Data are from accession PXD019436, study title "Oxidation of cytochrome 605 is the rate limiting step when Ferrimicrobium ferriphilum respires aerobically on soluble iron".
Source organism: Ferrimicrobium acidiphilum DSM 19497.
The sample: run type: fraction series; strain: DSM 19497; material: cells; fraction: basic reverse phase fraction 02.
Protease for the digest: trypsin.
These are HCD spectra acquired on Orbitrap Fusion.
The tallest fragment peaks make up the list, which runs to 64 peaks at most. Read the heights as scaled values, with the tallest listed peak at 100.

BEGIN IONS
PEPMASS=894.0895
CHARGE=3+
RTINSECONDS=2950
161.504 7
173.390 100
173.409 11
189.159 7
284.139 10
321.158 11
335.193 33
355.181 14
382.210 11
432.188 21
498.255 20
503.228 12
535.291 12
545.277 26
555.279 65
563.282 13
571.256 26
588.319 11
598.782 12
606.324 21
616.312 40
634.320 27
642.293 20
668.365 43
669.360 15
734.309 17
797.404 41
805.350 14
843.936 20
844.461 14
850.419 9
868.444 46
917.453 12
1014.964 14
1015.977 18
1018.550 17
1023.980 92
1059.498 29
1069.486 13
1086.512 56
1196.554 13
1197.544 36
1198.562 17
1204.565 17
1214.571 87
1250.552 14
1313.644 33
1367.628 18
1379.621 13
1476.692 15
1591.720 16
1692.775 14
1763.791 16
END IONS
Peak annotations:
| m/z | ion |
|---|---|
| 335.19 | y3 +TSK |
| 498.26 | y4 +Y |
| 555.28 | y5 +G |
| 668.37 | y6 +L |
| 797.40 | y7 +E |
| 868.44 | y8 +A |
| 1086.51 | y9 +W[Dioxidation] |
| 1214.57 | y10 +Q |
| 1313.64 | y11 +V |
| 1476.69 | y12 +Y |
| 1591.72 | y13 +D |
| 1692.78 | y14 +T |
| 1023.98 | y17^2+ +PWA |
| 1059.50 | y18^2+ +A |
| 563.28 | b6 |
| 634.32 | b7 +A |
| 917.45 | b9 +PW |
| 1204.57 | b12 +ATD |
| 1367.63 | b13 +Y |
| 1069.49 | y9-NH3 |
| 1196.55 | y10-H2O |
| 1197.54 | y10-NH3 |
| 598.78 | y10-H2O^2+ |
| 1014.96 | y17-H2O^2+ |
| 432.19 | b5-H2O |
| 545.28 | b6-H2O |
| 616.31 | b7-H2O |
| 535.29 | a6 |
| 606.32 | a7 |
| 284.14 | int PW |
| 571.26 | int PWATD |
Peptide matches:
1) AGGYTIAPWATDYVQW[Dioxidation]AELGYTSK [highly likely, 90%]
Modified residues: dioxidation on W16
Matched intensity: 70%
Bonds covered: 15 of 23
Protein match: Bacterial extracellular solute-binding protein (FEAC_02050, A0A0D8FX36)
Position in protein: 317-340
Organism: Ferrimicrobium acidiphilum
Precursor neutral mass: 2679.247 Da
Order not fixed by the main ion series: A1-I6, P8-W9, T22-K24